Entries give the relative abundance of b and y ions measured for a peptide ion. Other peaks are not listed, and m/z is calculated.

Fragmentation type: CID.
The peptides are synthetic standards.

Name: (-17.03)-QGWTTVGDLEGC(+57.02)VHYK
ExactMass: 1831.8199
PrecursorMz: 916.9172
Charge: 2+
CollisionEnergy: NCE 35
peaks:
- [310.176, 60, "y2"]
- [355.140, 90, "b3"]
- [447.235, 110, "y3"]
- [456.188, 80, "b4"]
- [503.245, 40, "y8^2"]
- [546.303, 80, "y4"]
- [557.235, 60, "b5"]
- [560.758, 30, "y9^2"]
- [589.269, 50, "y10^2"]
- [638.803, 480, "y11^2"]
- [656.304, 90, "b6"]
- [689.327, 150, "y12^2"]
- [706.334, 100, "y5"]
- [713.325, 50, "b7"]
- [739.851, 60, "y13^2"]
- [762.333, 20, "b14^2"]
- [763.356, 400, "y6"]
- [828.352, 60, "b8"]
- [832.891, 70, "y14^2"]
- [843.865, 60, "b15^2"]
- [861.401, 30, "y15^2"]
- [892.398, 260, "y7"]
- [941.436, 40, "b9"]
- [1005.482, 330, "y8"]
- [1070.479, 40, "b10"]
- [1120.509, 130, "y9"]
- [1127.500, 30, "b11"]
- [1177.531, 1000, "y10"]
- [1276.599, 220, "y11"]
- [1377.647, 50, "y12"]
- [1523.658, 110, "b14"]
- [1686.722, 60, "b15"]

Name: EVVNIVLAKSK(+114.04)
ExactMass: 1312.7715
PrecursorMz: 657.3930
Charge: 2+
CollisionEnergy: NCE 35
peaks:
- [229.118, 40, "b2"]
- [261.156, 90, "y1"]
- [328.187, 40, "b3"]
- [330.706, 30, "y5^2"]
- [348.188, 310, "y2"]
- [442.230, 80, "b4"]
- [476.283, 540, "y3"]
- [493.803, 20, "y8^2"]
- [527.319, 70, "b10^2"]
- [543.338, 140, "y9^2"]
- [547.320, 630, "y4"]
- [555.314, 330, "b5"]
- [592.872, 20, "y10^2"]
- [660.404, 80, "y5"]
- [759.472, 1000, "y6"]
- [767.466, 160, "b7"]
- [838.503, 240, "b8"]
- [872.556, 110, "y7"]
- [966.598, 60, "b9"]
- [986.599, 160, "y8"]
- [1053.630, 90, "b10"]
- [1085.668, 50, "y9"]

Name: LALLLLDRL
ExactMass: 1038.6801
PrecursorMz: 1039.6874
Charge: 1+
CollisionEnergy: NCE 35
peaks:
- [298.213, 20, "b3"]
- [403.230, 10, "y3"]
- [411.297, 80, "b4"]
- [516.314, 20, "y4"]
- [524.381, 90, "b5"]
- [629.398, 20, "y5"]
- [637.465, 30, "b6"]
- [742.482, 30, "y6"]
- [752.492, 20, "b7"]
- [855.566, 20, "y7"]
- [908.593, 210, "b8"]
- [926.603, 1000, "y8"]

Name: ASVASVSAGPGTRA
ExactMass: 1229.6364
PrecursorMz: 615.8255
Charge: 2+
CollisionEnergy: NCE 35
peaks:
- [246.156, 40, "y2"]
- [258.145, 50, "b3"]
- [315.172, 10, "y7^2"]
- [329.182, 70, "b4"]
- [347.204, 30, "y3"]
- [358.688, 20, "y8^2"]
- [404.225, 10, "y4"]
- [408.222, 70, "y9^2"]
- [416.214, 50, "b5"]
- [451.738, 30, "y10^2"]
- [487.257, 90, "y11^2"]
- [501.278, 500, "y5"]
- [515.282, 140, "b6"]
- [536.791, 90, "y12^2"]
- [558.299, 1000, "y6"]
- [571.302, 350, "b13^2"]
- [580.307, 120, "y13^2"]
- [602.314, 60, "b7"]
- [629.337, 310, "y7"]
- [673.352, 120, "b8"]
- [716.369, 780, "y8"]
- [730.373, 130, "b9"]
- [815.437, 160, "y9"]
- [884.447, 50, "b11"]
- [902.469, 220, "y10"]
- [973.506, 80, "y11"]
- [985.495, 60, "b12"]

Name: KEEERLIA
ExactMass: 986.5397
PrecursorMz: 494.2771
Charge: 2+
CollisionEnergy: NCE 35
peaks:
- [203.139, 37, "y2"]
- [258.145, 56, "b2"]
- [336.669, 37, "b5^2"]
- [387.187, 56, "b3"]
- [393.211, 148, "b6^2"]
- [449.753, 1000, "b7^2"]
- [472.324, 130, "y4"]
- [601.367, 222, "y5"]
- [672.331, 37, "b5"]
- [730.409, 556, "y6"]
- [785.415, 56, "b6"]
- [859.452, 926, "y7"]

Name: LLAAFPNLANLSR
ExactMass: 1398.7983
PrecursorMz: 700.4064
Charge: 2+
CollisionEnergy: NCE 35
peaks:
- [227.175, 40, "b2"]
- [262.151, 20, "y2"]
- [298.213, 60, "b3"]
- [369.250, 70, "b4"]
- [375.235, 70, "y3"]
- [442.751, 100, "y8^2"]
- [489.278, 100, "y4"]
- [516.318, 380, "b5"]
- [560.315, 70, "y5"]
- [587.322, 160, "y11^2"]
- [613.371, 20, "b6"]
- [643.864, 30, "y12^2"]
- [673.399, 30, "y6"]
- [787.442, 40, "y7"]
- [840.498, 30, "b8"]
- [884.495, 1000, "y8"]
- [911.535, 30, "b9"]
- [1025.578, 10, "b10"]
- [1031.563, 290, "y9"]
- [1102.600, 100, "y10"]
- [1138.662, 20, "b11"]
- [1173.637, 100, "y11"]

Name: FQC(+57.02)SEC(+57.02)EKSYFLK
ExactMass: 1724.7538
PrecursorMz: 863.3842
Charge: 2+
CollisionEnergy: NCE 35
peaks:
- [260.197, 90, "y2"]
- [276.134, 170, "b2"]
- [407.265, 210, "y3"]
- [436.165, 180, "b3"]
- [523.197, 20, "b4"]
- [535.208, 10, "b8^2"]
- [570.329, 150, "y4"]
- [645.805, 60, "y10^2"]
- [652.240, 70, "b5"]
- [657.361, 450, "y5"]
- [660.255, 50, "b10^2"]
- [725.821, 1000, "y11^2"]
- [733.789, 50, "b11^2"]
- [785.456, 340, "y6"]
- [789.850, 150, "y12^2"]
- [812.270, 70, "b6"]
- [914.498, 130, "y7"]
- [941.313, 160, "b7"]
- [1069.408, 120, "b8"]
- [1074.529, 440, "y8"]
- [1156.440, 120, "b9"]
- [1203.571, 120, "y9"]
- [1290.604, 440, "y10"]
- [1319.503, 260, "b10"]
- [1450.634, 640, "y11"]
- [1466.572, 340, "b11"]
- [1579.656, 260, "b12"]

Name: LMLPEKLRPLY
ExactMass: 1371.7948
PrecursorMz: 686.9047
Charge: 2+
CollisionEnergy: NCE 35
peaks:
- [245.132, 190, "b2"]
- [295.165, 20, "y2"]
- [356.707, 20, "b6^2"]
- [358.216, 70, "b3"]
- [392.218, 100, "y3"]
- [395.253, 30, "y6^2"]
- [459.774, 40, "y7^2"]
- [491.299, 30, "b8^2"]
- [508.300, 910, "y8^2"]
- [539.826, 20, "b9^2"]
- [548.319, 160, "y4"]
- [564.842, 610, "y9^2"]
- [584.311, 30, "b5"]
- [596.368, 320, "b10^2"]
- [630.363, 100, "y10^2"]
- [661.403, 210, "y5"]
- [789.498, 260, "y6"]
- [825.490, 70, "b7"]
- [918.541, 80, "y7"]
- [981.591, 160, "b8"]
- [1015.594, 1000, "y8"]
- [1078.644, 20, "b9"]
- [1128.678, 90, "y9"]
- [1191.728, 30, "b10"]

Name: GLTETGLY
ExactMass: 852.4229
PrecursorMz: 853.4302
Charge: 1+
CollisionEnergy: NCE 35
peaks:
- [272.160, 16, "b3"]
- [401.203, 16, "b4"]
- [453.234, 81, "y4"]
- [502.251, 113, "b5"]
- [559.272, 113, "b6"]
- [582.277, 32, "y5"]
- [672.356, 1000, "b7"]
- [683.325, 81, "y6"]

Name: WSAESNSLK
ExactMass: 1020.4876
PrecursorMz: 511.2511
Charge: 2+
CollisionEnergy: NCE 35
peaks:
- [147.113, 37, "y1"]
- [260.197, 37, "y2"]
- [274.119, 259, "b2"]
- [345.156, 19, "b3"]
- [347.229, 56, "y3"]
- [461.272, 74, "y4"]
- [474.198, 93, "b4"]
- [548.304, 241, "y5"]
- [677.346, 222, "y6"]
- [748.384, 1000, "y7"]
- [835.416, 222, "y8"]
- [875.389, 19, "b8"]

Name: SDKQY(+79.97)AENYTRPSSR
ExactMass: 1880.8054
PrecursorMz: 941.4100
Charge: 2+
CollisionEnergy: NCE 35
peaks:
- [262.151, 10, "y2"]
- [331.161, 10, "b3"]
- [446.236, 240, "y4"]
- [459.220, 20, "b4"]
- [555.270, 10, "y9^2"]
- [590.789, 20, "y10^2"]
- [602.337, 60, "y5"]
- [702.249, 30, "b5"]
- [703.385, 100, "y6"]
- [712.304, 20, "y11^2"]
- [718.796, 40, "b11^2"]
- [773.287, 40, "b6"]
- [776.333, 30, "y12^2"]
- [810.838, 10, "b13^2"]
- [840.380, 1000, "y13^2"]
- [854.354, 40, "b14^2"]
- [866.448, 140, "y7"]
- [902.329, 180, "b7"]
- [980.491, 60, "y8"]
- [1016.372, 10, "b8"]
- [1109.533, 50, "y9"]
- [1179.435, 20, "b9"]
- [1180.571, 80, "y10"]
- [1280.483, 40, "b10"]
- [1423.600, 20, "y11"]
- [1436.584, 140, "b11"]
- [1551.659, 40, "y12"]
- [1707.701, 10, "b14"]

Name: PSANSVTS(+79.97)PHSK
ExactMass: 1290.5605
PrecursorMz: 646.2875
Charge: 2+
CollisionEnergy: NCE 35
peaks:
- [370.172, 30, "b4"]
- [371.204, 10, "y3"]
- [457.204, 10, "b5"]
- [468.257, 90, "y4"]
- [554.245, 30, "y10^2"]
- [556.273, 30, "b6"]
- [573.235, 20, "b11^2"]
- [597.761, 1000, "y11^2"]
- [635.255, 30, "y5"]
- [736.303, 70, "y6"]
- [835.371, 30, "y7"]
- [922.403, 30, "y8"]
- [1036.446, 20, "y9"]
- [1058.430, 10, "b10"]
- [1107.483, 10, "y10"]